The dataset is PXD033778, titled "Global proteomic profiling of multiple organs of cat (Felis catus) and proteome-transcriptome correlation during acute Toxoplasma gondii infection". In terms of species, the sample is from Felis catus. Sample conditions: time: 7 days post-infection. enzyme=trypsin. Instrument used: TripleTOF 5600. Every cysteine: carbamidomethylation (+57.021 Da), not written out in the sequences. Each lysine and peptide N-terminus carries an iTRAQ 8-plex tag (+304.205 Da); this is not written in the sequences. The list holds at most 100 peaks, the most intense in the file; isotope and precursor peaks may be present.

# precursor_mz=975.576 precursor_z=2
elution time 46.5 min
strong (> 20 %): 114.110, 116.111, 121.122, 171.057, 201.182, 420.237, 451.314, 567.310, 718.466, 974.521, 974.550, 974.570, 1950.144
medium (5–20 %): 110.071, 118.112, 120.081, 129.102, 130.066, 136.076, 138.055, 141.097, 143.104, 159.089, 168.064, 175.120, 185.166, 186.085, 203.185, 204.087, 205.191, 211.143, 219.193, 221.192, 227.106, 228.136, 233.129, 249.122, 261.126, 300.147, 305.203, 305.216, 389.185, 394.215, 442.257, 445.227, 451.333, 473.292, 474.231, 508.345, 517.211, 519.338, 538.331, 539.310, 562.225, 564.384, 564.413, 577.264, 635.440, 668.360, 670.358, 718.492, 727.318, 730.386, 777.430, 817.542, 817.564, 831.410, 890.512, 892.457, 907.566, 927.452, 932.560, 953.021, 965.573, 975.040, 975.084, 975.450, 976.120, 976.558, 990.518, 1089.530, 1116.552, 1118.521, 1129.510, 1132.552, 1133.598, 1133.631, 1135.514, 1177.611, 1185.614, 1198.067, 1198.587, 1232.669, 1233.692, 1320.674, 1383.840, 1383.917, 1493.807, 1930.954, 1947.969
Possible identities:
- DFPLLQDVPLGK: 0.99
PTMs: only the fixed ones; Elemental formula: C77[13C]14H148N20[15N]2O24; Intensity explained: 32%; Observed mass: 1949.137 Da
Peaks accounted for:
- 114.110: reporter ion
- 116.111: reporter ion
- 118.112: reporter ion
- 121.122: reporter ion
- 420.237: b1
- 451.314: y1
- 508.345: y2
- 539.310: a2
- 567.310: b2
- 718.466: y4
- 777.430: b4
- 817.542: y5
- 890.512: b5
- 932.560: y6
- 1133.598: b7
- 1232.669: b8
- 1383.840: y10
- 1950.144: precursor